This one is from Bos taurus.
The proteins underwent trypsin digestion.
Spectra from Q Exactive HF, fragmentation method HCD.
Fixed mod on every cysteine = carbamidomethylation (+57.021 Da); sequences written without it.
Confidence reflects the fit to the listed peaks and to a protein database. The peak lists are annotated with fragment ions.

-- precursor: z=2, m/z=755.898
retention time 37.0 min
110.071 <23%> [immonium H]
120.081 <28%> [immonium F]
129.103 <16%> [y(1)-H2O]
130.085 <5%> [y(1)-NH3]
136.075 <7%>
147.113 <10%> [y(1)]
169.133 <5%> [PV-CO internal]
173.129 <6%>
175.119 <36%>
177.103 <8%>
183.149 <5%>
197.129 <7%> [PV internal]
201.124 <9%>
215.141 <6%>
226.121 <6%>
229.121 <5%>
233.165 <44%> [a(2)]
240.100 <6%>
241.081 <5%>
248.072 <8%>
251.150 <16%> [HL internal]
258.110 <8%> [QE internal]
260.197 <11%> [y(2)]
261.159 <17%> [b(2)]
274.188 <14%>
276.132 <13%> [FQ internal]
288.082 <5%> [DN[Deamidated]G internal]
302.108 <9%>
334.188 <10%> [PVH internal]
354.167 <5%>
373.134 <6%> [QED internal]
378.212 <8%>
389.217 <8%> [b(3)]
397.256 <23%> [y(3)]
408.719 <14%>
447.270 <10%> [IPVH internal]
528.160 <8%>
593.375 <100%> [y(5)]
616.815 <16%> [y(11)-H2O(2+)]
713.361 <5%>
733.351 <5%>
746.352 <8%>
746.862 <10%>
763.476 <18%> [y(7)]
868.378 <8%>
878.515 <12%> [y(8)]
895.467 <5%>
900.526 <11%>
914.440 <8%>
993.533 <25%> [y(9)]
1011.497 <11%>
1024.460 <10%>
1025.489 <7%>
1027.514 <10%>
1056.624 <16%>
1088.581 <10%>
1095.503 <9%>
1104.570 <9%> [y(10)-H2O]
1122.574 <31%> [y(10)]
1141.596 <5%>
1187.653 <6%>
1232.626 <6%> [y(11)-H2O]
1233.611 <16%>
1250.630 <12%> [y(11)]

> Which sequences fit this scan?
LFQEDN[Deamidated]GIPVHLK
Probability: 0.98

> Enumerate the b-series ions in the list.
b2 and b3.

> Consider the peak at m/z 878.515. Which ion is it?
Peak at m/z 878.515, assigned y(8): the last 8 residues (NGIPVHLK), charge 1+.

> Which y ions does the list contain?
y1, y2, y3, y5, y7, y8, y9, y10 and y11.